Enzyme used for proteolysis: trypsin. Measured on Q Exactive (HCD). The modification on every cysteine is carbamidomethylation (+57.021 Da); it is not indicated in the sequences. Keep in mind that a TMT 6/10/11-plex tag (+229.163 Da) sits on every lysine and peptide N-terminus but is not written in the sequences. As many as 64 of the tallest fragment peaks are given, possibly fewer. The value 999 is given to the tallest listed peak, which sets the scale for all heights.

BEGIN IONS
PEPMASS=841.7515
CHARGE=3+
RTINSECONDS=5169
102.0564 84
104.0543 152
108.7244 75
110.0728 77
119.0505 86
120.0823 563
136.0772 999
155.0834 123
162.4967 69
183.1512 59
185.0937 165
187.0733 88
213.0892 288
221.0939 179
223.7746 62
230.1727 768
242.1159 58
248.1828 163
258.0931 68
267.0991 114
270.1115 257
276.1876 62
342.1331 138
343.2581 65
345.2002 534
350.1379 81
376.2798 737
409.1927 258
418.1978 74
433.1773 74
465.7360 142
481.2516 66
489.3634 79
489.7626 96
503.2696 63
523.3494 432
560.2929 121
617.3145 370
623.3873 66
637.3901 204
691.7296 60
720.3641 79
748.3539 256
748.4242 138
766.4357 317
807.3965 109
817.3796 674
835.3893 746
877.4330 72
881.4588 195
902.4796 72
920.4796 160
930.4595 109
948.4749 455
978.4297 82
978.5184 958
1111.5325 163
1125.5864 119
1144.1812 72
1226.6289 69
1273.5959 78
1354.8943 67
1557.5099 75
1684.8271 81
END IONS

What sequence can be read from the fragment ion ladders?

Charge 3+ and m/z 841.7515 put the neutral mass of the precursor at 2522.233 Da.

y series read C-terminus first; origin at water plus a proton (19.018):
y1 376.2798: +357.2620 = K(+229.16)
y2 523.3494: +147.0696 = F
y3 637.3901: +114.0407 = N
y4 766.4357: +129.0456 = E
y5 881.4588: +115.0231 = D
y6 978.5184: +97.0596 = P
y7 1125.5864: +147.0680 = F
y8 1226.6289: +101.0425 = T
From the last y ion to the intact peptide (MH+): 1296.61 = an unresolved gap

b series (read from the N-terminus; start 1.007, a proton):
b1 345.2002: +344.1929 = D with the terminal +229.16
b3 503.2696: +158.0694 = perhaps A + S, or G + T (order unknown)
b4 560.2929: +57.0233 = G
b5 617.3145: +57.0216 = G
b6 748.3539: +131.0394 = M
b7 835.3893: +87.0354 = S
b8 948.4749: +113.0856 = L/I
b9 1111.5325: +163.0576 = Y

From b 1111.5325, y 1226.6289 and the neutral mass: 186.09 = perhaps W, or S + V (order unknown)

Sequence with mass gaps: D<158.0694>GGMSLY<186.09>TFPDENFK. L is written for L/I.

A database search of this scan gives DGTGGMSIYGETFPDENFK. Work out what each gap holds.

158.0694 Da is GT, whose residues add up to 158.069.
186.09 Da is GE, whose residues add up to 186.064.
Whole peptide: calculated 2522.204 Da, measured 2522.233.

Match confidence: 99%
Fragment assignments: immonium E 102.0564, immonium M 104.0543, immonium F 120.0823, immonium Y 136.0772, int PD-CO 185.0937, int GE 187.0733, int PD 213.0892, int YG 221.0939, intact tag 230.1727, int PDE 342.1331, b1 345.2002, int YGE 350.1379, y1 376.2798, y6-NH3(2+) 481.2516, y6(2+) 489.7626, b3 503.2696, y2 523.3494, b4 560.2929, b5 617.3145, y3 637.3901, a6 720.3641, b6 748.3539, y4-H2O 748.4242, y4 766.4357, a7 807.3965, b7-H2O 817.3796, b7 835.3893, y5 881.4588, a8 920.4796, b8-H2O 930.4595, b8 948.4749, y6 978.5184, b9 1111.5325, y7 1125.5864, y8 1226.6289